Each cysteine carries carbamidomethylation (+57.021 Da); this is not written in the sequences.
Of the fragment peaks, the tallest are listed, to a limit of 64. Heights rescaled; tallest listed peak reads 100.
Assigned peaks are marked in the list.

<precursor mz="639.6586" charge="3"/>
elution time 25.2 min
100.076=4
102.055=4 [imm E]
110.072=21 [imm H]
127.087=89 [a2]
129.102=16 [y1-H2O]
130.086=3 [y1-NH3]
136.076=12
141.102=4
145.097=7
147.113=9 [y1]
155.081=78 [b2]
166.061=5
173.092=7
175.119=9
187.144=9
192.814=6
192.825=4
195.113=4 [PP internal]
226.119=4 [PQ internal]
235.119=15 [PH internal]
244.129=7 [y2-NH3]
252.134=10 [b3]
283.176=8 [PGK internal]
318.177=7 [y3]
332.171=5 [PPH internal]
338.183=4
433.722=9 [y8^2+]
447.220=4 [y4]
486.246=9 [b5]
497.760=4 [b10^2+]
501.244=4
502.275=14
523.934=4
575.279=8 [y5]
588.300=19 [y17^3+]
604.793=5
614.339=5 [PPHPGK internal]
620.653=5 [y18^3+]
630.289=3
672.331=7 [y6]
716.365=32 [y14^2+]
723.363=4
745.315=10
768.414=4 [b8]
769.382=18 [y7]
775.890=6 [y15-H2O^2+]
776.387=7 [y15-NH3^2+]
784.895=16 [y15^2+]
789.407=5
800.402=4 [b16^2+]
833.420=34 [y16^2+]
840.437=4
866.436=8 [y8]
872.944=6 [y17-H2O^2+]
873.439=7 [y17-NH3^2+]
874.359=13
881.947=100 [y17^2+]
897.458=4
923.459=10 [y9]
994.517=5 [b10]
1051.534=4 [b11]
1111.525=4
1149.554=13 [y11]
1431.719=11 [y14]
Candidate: GPPPHPGKPQ(+0.98)GPPPQEGNK
Estimated probability: 0.99
Modified residues: deamidation on Q10
Theoretical neutral mass: 1915.9541 Da
Source protein: Basic salivary proline-rich protein 3 (PRB3, Q04118)
Protein positions: 280-298
Taxon: Homo sapiens
Observed mass: 1915.954 Da

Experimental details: The sample under study is from Homo sapiens. Frag. method: HCD.